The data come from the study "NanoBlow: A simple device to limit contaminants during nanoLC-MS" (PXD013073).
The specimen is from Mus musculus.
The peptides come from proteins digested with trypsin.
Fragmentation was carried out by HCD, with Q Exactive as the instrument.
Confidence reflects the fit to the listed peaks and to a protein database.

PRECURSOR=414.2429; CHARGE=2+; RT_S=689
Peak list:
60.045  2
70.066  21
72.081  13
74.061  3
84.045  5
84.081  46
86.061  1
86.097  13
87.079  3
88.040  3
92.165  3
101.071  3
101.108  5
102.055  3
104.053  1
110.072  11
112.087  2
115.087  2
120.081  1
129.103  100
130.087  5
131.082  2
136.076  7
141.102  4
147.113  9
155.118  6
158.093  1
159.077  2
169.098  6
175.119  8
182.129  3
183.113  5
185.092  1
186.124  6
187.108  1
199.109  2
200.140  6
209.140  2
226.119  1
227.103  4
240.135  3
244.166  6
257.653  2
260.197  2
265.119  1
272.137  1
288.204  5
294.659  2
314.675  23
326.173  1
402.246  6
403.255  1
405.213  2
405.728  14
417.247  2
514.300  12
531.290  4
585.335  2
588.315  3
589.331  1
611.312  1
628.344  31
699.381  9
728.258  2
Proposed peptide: KAPEINR
How sure: almost certain
Monoisotopic mass: 826.4661 Da | Explained intensity: 45% | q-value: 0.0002 | Taxon: Mus musculus | Observed mass: 826.471 Da
Matched peaks: 84.081 (imm K-NH3); 628.344 (y5); 314.675 (y5++); 70.066 (imm P); 405.728 (p-NH3++); 86.097 (imm L/I); 699.381 (y6); 175.119 (y1); 200.140 (b2); 402.246 (y3); 101.108 (a1); 84.045 (imm E-H2O); 183.113 (b2-NH3); 531.290 (y4); 102.055 (imm E); 182.129 (b2-H2O); 112.087 (imm R-NH3); 272.137 (y2-NH3); 611.312 (y5-NH3); 158.093 (y1-NH3)